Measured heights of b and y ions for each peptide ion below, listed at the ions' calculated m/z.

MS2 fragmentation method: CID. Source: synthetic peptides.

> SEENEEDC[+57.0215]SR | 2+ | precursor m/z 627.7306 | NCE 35
1. moz 217.082 i 350 ann b2
2. moz 262.151 i 190 ann y2
3. moz 346.124 i 160 ann b3
4. moz 422.182 i 509 ann y3
5. moz 455.172 i 20 ann y7 2+
6. moz 460.167 i 160 ann b4
7. moz 519.693 i 480 ann y8 2+
8. moz 537.209 i 889 ann y4
9. moz 584.215 i 110 ann y9 2+
10. moz 589.210 i 450 ann b5
11. moz 666.251 i 999 ann y5
12. moz 718.253 i 120 ann b6
13. moz 795.294 i 450 ann y6
14. moz 833.280 i 170 ann b7
15. moz 909.337 i 509 ann y7
16. moz 993.310 i 20 ann b8
17. moz 1038.379 i 500 ann y8
18. moz 1080.342 i 120 ann b9

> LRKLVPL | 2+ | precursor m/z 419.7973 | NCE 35
1. moz 229.155 i 749 ann y2
2. moz 328.223 i 40 ann y3
3. moz 354.250 i 220 ann b6 2+
4. moz 363.255 i 140 ann y6 2+
5. moz 398.287 i 20 ann b3
6. moz 511.371 i 50 ann b4
7. moz 610.440 i 999 ann b5
8. moz 707.493 i 20 ann b6
9. moz 725.503 i 20 ann y6

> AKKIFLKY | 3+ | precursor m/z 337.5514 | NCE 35
1. moz 155.592 i 113 ann y2 2+
2. moz 182.081 i 661 ann y1
3. moz 200.139 i 394 ann b2
4. moz 212.134 i 197 ann y3 2+
5. moz 221.163 i 225 ann b4 2+
6. moz 285.668 i 478 ann y4 2+
7. moz 294.697 i 239 ann b5 2+
8. moz 310.176 i 352 ann y2
9. moz 328.234 i 422 ann b3
10. moz 342.210 i 113 ann y5 2+
11. moz 351.239 i 84 ann b6 2+
12. moz 406.257 i 943 ann y6 2+
13. moz 415.287 i 886 ann b7 2+
14. moz 423.260 i 915 ann y3
15. moz 441.318 i 211 ann b4
16. moz 470.305 i 999 ann y7 2+
17. moz 570.329 i 549 ann y4
18. moz 588.387 i 70 ann b5
19. moz 683.413 i 113 ann y5
20. moz 701.471 i 155 ann b6

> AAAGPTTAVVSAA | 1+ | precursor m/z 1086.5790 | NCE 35
1. moz 469.241 i 20 ann b6
2. moz 570.288 i 60 ann b7
3. moz 641.325 i 100 ann b8
4. moz 740.394 i 320 ann b9
5. moz 816.446 i 40 ann y9
6. moz 839.462 i 759 ann b10
7. moz 873.468 i 100 ann y10
8. moz 926.494 i 370 ann b11
9. moz 944.505 i 100 ann y11
10. moz 997.531 i 999 ann b12
11. moz 1015.542 i 10 ann y12